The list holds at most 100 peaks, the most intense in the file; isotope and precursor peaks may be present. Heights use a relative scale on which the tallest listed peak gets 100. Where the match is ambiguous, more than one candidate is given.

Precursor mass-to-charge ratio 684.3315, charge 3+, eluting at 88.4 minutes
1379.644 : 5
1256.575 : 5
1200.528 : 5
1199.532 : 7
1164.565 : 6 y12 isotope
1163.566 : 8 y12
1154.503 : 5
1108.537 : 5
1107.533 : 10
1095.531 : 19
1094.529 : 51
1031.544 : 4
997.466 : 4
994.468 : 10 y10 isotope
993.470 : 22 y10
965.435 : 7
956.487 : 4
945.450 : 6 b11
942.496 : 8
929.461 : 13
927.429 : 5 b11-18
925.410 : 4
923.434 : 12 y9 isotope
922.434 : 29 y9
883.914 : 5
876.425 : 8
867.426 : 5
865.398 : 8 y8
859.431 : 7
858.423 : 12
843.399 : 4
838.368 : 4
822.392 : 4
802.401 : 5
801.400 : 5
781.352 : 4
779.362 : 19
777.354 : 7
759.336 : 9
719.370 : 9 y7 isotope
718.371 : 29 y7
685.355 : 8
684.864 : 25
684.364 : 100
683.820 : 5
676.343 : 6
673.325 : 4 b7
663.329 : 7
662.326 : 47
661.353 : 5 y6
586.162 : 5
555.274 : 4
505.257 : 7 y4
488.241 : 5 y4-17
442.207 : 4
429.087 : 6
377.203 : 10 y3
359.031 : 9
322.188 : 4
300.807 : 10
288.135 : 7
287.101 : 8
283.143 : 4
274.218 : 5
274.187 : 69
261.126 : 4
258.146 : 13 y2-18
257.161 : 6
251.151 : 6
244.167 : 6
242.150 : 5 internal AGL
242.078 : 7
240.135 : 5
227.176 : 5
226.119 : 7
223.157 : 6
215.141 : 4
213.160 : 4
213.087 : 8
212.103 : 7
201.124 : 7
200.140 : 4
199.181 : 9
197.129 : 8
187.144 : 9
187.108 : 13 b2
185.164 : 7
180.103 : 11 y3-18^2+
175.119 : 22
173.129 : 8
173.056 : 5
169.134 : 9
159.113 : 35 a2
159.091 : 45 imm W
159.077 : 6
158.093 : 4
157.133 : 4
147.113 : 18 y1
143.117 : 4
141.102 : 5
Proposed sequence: SVWGGSVGSAGLAGM[+15.9949]GGVQTEK (confidence 99%)
Mods: oxidation on M15
Error: -3.1 ppm
Matched intensity: 29%
Cleavages seen: 12 of 21
From protein: Keratin, type I cytoskeletal 18 (Krt18, Q5BJY9)
Residues: 52-73

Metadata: This one is from Rattus norvegicus. Sample details: strain: Sprague-Dawley; material: liver; treatment: disulfiram; dose: 100 mg/kg body weight; medium: standard diet; time: 12 weeks. Digestion was done with trypsin. Measured on Q Exactive (HCD).